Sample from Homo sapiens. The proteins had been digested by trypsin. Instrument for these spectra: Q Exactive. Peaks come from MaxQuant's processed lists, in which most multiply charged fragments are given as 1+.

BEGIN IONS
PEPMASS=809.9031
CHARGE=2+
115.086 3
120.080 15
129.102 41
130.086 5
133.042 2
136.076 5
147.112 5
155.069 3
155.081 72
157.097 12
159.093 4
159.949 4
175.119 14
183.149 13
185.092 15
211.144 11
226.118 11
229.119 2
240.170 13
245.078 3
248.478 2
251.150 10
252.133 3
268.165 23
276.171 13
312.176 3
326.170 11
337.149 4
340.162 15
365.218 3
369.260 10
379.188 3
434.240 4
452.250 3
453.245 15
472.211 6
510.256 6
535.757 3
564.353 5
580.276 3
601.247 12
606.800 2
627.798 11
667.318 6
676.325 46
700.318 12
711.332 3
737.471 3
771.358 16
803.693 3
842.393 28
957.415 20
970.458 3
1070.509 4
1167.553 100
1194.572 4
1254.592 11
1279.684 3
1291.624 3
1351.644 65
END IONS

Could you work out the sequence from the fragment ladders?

Precursor neutral mass is 1617.792 Da (m/z 809.9031, charge state 2+).

y series (read from the C-terminus; start 19.018, water plus a proton):
y1 175.119: +156.101 = R
y2 312.176: +137.057 = H
y3 472.211: +160.035 = C(+57.02)
y4 601.247: +129.036 = E
y5 700.318: +99.071 = V
y6 771.358: +71.040 = A
y7 842.393: +71.035 = A
y8 957.415: +115.022 = D
y9 1070.509: +113.094 = L/I
y10 1167.553: +97.044 = P
y11 1254.592: +87.039 = S
y12 1351.644: +97.052 = P
End of the y ladder to MH+: 267.15 = an unresolved gap

The b series is read from the N-terminus and starts from a proton (1.007):
b2 155.081: +154.074 = a gap (could be G + P, in either order)
b3 268.165: +113.084 = L/I
b4 365.218: +97.053 = P
b5 452.250: +87.032 = S

Sequence with mass gaps: [154.074 Da]LPSPLDAAVEC[+57.0215]HR. I and L are not distinguished.

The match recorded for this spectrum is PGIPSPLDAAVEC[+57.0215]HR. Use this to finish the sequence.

- PG: calculated 154.074, observed 154.074
Whole peptide: calculated 1617.793 Da, measured 1617.792.

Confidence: 99%
Fragment annotation: 1167.553 is y10, 155.081 is b2, 1351.644 is y12, 676.325 is y12^2+, 842.393 is y7, 268.165 is b3, 957.415 is y8, 771.358 is y6, 185.092 is internal-PS, 175.119 is y1, 240.170 is a3, 183.149 is internal-IP-28, 601.247 is y4, 700.318 is y5, 157.097 is internal-PS-28, 326.170 is internal-PLD, 211.144 is internal-IP, 627.798 is y11^2+, 1254.592 is y11, 472.211 is y3, 510.256 is internal-PSPLD, 667.318 is y12-18^2+, 1070.509 is y9, 434.240 is b5-18, 535.757 is y9^2+, 365.218 is b4, 312.176 is y2, 452.250 is b5, 229.119 is internal-LD, 133.042 is immonium C(cam)